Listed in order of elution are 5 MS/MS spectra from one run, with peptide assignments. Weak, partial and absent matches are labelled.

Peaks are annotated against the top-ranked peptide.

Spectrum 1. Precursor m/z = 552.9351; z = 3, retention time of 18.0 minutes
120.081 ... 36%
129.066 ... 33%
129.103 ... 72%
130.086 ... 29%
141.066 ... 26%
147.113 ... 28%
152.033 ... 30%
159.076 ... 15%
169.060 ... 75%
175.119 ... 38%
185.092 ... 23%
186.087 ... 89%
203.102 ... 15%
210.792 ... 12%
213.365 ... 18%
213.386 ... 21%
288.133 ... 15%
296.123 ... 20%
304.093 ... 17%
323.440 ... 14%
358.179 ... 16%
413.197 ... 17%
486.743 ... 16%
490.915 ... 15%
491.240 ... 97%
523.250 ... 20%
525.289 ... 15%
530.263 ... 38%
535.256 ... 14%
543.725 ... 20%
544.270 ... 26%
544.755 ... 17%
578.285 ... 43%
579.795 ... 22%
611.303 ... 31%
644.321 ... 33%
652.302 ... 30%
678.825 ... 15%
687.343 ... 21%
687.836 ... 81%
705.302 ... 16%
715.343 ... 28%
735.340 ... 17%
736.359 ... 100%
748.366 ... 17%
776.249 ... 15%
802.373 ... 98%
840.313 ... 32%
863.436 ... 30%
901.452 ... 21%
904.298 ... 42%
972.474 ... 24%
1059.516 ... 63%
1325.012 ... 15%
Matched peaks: 736.359 = y15++ | 802.373 = y8 | 491.240 = y15+++ | 186.087 = b2 | 687.836 = y14++ | 169.060 = b2-NH3 | 1059.516 = y11 | 578.285 = y6 | 530.263 = y11++ | 175.119 = y1 | 644.321 = y13++ | 715.343 = y7 | 141.066 = internal-SA-H2O | 972.474 = y10 | 185.092 = internal-PS | 579.795 = y12++ | 901.452 = y9 | 486.743 = y10++ | 358.179 = y7++ | 678.825 = y14-H2O++ | 159.076 = internal-SA
Possible peptides:
- GQPSQ(+0.98)VSAVSHGSSTAR, very strong
Calculated mass: 1655.7863 Da | Share of listed intensity explained: 56%

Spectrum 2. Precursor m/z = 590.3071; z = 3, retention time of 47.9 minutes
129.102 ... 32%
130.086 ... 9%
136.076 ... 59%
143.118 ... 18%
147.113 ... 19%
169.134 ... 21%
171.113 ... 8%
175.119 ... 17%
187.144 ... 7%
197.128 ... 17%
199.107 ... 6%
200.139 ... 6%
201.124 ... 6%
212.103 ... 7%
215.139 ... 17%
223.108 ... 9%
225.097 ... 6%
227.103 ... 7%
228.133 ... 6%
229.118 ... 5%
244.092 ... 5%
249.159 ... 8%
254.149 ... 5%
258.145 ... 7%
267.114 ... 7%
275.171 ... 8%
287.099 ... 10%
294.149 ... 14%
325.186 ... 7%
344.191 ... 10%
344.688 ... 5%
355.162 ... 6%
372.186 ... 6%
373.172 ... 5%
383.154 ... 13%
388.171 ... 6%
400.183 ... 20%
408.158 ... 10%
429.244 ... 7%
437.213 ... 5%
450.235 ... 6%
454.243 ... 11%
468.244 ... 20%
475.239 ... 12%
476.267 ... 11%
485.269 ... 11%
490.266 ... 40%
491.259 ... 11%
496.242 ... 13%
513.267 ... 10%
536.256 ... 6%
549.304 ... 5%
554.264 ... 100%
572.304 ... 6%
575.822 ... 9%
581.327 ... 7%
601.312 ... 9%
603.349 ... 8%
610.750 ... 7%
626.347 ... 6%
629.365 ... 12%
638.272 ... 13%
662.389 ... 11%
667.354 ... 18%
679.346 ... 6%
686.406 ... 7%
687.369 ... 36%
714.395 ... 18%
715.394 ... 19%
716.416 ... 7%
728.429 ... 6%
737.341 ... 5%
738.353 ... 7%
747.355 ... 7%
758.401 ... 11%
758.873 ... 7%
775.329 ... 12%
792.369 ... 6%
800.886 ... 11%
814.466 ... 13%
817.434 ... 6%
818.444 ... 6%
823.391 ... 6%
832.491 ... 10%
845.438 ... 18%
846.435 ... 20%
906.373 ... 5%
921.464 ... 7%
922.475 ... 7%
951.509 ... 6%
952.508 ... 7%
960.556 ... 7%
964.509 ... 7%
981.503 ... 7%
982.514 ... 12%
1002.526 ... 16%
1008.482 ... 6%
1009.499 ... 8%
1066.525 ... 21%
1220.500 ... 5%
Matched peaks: 136.076 = imm(Y) | 687.369 = y6 | 129.102 = y1-H2O | 846.435 = b7 isotope | 147.113 = y1 | 715.394 = b6 isotope | 714.395 = b6 | 845.438 = b7 | 496.242 = b8-NH3++ | 454.243 = b4 | 758.401 = y7 | 344.191 = y6++ | 601.312 = b5 | 130.086 = y1-NH3 | 922.475 = y8 isotope | 325.186 = internal-PVQ | 921.464 = y8 | 572.304 = y5-H2O | 1008.482 = b8 | 437.213 = b4-NH3
Possible peptides:
- AERPFIMYAPVQTDK as its M+3 isotope, very strong
Calculated mass: 1764.8869 Da | Share of listed intensity explained: 27%

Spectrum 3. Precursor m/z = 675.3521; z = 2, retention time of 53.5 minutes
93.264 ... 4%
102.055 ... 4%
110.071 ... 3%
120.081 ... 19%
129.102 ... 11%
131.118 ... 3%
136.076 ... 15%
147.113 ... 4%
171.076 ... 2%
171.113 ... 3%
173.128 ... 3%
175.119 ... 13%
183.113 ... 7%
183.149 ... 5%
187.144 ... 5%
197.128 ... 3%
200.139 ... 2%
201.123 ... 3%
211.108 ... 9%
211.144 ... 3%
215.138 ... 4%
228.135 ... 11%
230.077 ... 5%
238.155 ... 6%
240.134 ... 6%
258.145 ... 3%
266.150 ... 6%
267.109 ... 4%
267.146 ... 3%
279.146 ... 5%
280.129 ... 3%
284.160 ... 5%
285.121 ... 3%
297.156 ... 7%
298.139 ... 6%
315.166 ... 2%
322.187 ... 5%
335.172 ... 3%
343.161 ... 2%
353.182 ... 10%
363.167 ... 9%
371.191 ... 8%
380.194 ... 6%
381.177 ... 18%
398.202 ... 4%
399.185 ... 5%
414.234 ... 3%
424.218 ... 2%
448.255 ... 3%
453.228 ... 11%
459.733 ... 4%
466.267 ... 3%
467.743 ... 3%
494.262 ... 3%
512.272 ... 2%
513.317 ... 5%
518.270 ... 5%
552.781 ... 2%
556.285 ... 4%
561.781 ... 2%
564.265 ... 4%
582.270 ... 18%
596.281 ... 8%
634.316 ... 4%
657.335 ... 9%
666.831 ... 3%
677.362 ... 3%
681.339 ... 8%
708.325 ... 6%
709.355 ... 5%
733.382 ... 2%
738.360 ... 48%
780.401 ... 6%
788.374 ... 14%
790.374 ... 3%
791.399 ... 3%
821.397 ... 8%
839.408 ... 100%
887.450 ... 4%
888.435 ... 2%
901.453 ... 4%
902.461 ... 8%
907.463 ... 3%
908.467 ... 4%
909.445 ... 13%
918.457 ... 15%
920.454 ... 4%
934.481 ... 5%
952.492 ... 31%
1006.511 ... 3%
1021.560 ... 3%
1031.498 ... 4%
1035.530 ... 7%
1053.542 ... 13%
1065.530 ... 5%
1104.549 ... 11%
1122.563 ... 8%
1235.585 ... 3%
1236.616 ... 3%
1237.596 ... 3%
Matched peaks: 839.408 = y7 | 738.360 = y6 | 952.492 = y8 | 120.081 = imm(F) | 582.270 = y4 | 381.177 = b4-NH3 | 175.119 = y1 | 1053.542 = y9 | 1104.549 = y10-H2O | 453.228 = y3 | 228.135 = b2 | 211.108 = b2-NH3 | 821.397 = y7-H2O | 1122.563 = y10 | 681.339 = y5 | 297.156 = b3 | 1035.530 = y9-H2O | 266.150 = internal-S(-18.01)TI-H2O | 380.194 = b4-H2O | 240.134 = internal-TGV-H2O | 284.160 = internal-S(-18.01)TI | 934.481 = y8-H2O | 187.144 = internal-TI-CO | 279.146 = b3-H2O | 518.270 = y9-H2O++ | 322.187 = y2 | 267.109 = internal-NS(-18.01)T-H2O | 215.138 = internal-TI | 564.265 = y4-H2O | 398.202 = b4 | 102.055 = imm(E) | 197.128 = internal-TI-H2O | 280.129 = b3-NH3 | 285.121 = internal-NS(-18.01)T | 494.262 = b5-NH3 | 258.145 = internal-TGV | 666.831 = p-NH3++ | 467.743 = y8-H2O++ | 552.781 = y10-H2O++ | 200.139 = a2 | 171.076 = internal-S(-18.01)T | 561.781 = y10++
Possible peptides:
- LNS(-18.01)TITGVEMFR, moderate
- LNST(-18.01)ITGVEMFR, very weak

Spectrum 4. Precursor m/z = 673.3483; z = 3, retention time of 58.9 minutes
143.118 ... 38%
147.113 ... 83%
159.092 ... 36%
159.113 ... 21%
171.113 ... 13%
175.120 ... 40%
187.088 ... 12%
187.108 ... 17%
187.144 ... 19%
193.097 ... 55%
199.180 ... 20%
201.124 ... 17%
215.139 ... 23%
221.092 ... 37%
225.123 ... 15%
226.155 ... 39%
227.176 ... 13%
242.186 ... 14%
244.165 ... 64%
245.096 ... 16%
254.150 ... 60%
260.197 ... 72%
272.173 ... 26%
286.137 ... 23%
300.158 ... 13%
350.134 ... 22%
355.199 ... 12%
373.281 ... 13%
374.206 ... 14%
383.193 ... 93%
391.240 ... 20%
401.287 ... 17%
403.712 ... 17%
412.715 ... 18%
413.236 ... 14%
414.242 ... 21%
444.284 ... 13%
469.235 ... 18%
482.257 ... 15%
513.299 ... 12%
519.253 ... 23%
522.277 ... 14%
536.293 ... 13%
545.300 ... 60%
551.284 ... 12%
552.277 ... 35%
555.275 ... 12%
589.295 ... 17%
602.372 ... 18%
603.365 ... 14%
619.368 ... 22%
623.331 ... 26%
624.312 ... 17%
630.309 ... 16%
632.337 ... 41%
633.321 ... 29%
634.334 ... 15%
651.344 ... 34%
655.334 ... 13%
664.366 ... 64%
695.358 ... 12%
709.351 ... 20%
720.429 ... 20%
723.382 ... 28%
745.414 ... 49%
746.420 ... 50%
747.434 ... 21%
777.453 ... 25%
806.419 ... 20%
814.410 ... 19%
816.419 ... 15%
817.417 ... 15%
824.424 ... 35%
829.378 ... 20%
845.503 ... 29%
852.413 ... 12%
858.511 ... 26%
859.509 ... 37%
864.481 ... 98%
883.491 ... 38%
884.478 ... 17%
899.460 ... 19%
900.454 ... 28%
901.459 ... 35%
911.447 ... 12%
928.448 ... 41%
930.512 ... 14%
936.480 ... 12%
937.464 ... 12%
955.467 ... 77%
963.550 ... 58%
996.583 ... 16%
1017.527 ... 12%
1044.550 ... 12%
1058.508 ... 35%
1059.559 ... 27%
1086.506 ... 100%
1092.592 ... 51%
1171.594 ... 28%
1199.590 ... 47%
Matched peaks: 147.113 = y1 | 260.197 = y2 | 545.300 = y9++ | 928.448 = b8 | 552.277 = b5 | 901.459 = a8 isotope | 651.344 = b6 | 845.503 = y7 | 900.454 = a8 | 414.242 = y7-H2O++ | 159.113 = a2 | 187.144 = y3++ | 814.410 = b7 | 187.108 = b2 | 242.186 = y2-H2O | 373.281 = y3 | 536.293 = y9-H2O++ | 513.299 = y9-CH4SO++
Possible peptides:
- VSLHDVYNPM(+15.99)TEELILK as its M+1 isotope, very strong
Calculated mass: 2016.0238 Da | Share of listed intensity explained: 20%

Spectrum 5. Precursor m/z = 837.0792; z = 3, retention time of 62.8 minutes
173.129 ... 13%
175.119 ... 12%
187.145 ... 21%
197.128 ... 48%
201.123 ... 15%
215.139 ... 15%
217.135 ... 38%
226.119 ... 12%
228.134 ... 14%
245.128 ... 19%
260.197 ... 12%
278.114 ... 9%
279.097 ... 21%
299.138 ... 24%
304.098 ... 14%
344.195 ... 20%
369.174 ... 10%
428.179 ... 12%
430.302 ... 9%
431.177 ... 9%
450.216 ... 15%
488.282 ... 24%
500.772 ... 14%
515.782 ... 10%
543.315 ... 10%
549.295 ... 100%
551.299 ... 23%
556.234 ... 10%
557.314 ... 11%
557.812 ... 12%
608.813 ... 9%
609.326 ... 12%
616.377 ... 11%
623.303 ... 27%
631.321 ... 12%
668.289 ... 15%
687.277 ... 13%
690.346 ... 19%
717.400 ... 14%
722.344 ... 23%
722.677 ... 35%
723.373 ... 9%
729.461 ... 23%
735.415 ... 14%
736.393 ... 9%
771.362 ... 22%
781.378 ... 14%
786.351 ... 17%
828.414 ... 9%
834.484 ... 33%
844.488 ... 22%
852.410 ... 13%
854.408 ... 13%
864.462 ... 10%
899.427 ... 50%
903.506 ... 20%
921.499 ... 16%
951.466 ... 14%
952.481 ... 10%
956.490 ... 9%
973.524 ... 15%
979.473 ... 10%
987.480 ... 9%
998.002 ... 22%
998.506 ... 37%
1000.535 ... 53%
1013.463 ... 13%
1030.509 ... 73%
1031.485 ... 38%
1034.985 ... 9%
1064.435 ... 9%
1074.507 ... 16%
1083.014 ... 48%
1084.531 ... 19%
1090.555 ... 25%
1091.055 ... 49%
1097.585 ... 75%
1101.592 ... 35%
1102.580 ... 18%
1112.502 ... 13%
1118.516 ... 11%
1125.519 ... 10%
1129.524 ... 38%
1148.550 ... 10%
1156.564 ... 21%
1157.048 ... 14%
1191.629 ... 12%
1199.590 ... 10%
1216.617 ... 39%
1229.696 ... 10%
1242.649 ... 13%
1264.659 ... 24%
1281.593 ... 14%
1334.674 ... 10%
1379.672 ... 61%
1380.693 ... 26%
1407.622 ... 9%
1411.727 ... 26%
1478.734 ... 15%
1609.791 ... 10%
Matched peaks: 1379.672 = y12 | 899.427 = b8 | 1083.014 = y19++ | 197.128 = b2 | 1216.617 = y11 | 1129.524 = b10 | 1101.592 = y10 | 722.677 = y19+++ isotope | 488.282 = y4 | 722.344 = y19+++ | 729.461 = y6 | 551.299 = y10++ | 844.488 = y7 | 771.362 = b7 | 344.195 = b3 | 690.346 = y12++ | 1074.507 = y19-NH3++ | 973.524 = y8 | 1478.734 = y13 | 687.277 = internal-PSNEQM | 1112.502 = b10-NH3 | 428.179 = internal-PSNE | 260.197 = y2 | 616.377 = y5 | 556.234 = internal-PSNEQ | 1199.590 = y11-NH3 | 515.782 = y9++ | 1609.791 = y14 | 608.813 = y11++ | 1407.622 = b12
Possible peptides:
- VPFPSNEQMVYDAGEDLKNNLK as its M+1 isotope, very strong
Calculated mass: 2507.2002 Da | Share of listed intensity explained: 34%

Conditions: Sample organism: Maribacter sp. MAR_2009_72. The sample: strain: MAR_2009_72 (DSM 29384); material: cells; medium: HaHa_100V with 0.3 g/L casamino acids; treatment: galactose; dose: 2 g/L; time: harvest at OD600 0.25. Enzymatic digestion was performed using trypsin. MS2 spectra: HCD, acquired on Q Exactive HF.